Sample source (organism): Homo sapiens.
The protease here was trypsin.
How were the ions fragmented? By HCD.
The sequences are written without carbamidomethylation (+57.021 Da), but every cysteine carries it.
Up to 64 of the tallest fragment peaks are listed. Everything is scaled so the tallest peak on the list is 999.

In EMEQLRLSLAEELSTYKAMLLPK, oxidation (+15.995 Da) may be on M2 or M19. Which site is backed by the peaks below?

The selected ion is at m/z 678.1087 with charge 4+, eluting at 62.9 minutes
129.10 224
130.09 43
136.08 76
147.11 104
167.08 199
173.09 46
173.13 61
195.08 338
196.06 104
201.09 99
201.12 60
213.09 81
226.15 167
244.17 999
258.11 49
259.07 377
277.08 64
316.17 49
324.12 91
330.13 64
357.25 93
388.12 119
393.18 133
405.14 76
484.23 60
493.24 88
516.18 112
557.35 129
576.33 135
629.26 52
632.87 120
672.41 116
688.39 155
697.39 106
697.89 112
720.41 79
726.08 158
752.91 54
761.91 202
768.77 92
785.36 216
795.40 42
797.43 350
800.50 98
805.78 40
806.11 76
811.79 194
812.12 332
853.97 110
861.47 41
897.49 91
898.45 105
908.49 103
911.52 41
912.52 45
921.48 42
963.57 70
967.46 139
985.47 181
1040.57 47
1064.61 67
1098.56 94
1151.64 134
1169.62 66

So it is M2: EM[Oxidation]EQLRLSLAEELSTYKAMLLPK. The observation of y13²⁺ at 761.91, y14²⁺ at 797.43 and y21³⁺ at 811.79 is consistent with M2 and inconsistent with M19.

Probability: 0.99
Fragment assignments:
m/z 244.17: y2
m/z 259.07: b2-H2O
m/z 797.43: y14²⁺
m/z 812.12: y21³⁺ 13C
m/z 129.10: y1-H2O
m/z 785.36: b6-H2O
m/z 761.91: y13²⁺
m/z 811.79: y21³⁺
m/z 985.47: b8-H2O
m/z 226.15: y2-H2O
m/z 726.08: y19³⁺
m/z 688.39: y18³⁺
m/z 576.33: y10²⁺
m/z 1151.64: y10
m/z 393.18: b6-H2O²⁺
m/z 632.87: y11²⁺
m/z 388.12: b3-H2O
m/z 672.41: y6
m/z 516.18: b4-H2O
m/z 697.89: y12²⁺ 13C
m/z 853.97: y15²⁺
m/z 697.39: y12²⁺
m/z 147.11: y1
m/z 201.09: int AE
m/z 800.50: y7
m/z 1098.56: b9-H2O
m/z 357.25: y3
m/z 768.77: y20³⁺
m/z 897.49: y16²⁺
m/z 493.24: b8-H2O²⁺
m/z 213.09: b2-CH4SO
m/z 405.14: int M[Oxidation]EQ
m/z 136.08: immonium Y
m/z 963.57: y8
m/z 1064.61: y9
m/z 277.08: b2
m/z 330.13: int AEE
m/z 173.13: int LS-CO
m/z 201.12: int LS
m/z 752.91: y13-H2O²⁺
m/z 629.26: b5-H2O
m/z 258.11: int EQ
m/z 316.17: int AML
m/z 173.09: int AE-CO
m/z 130.09: y1-NH3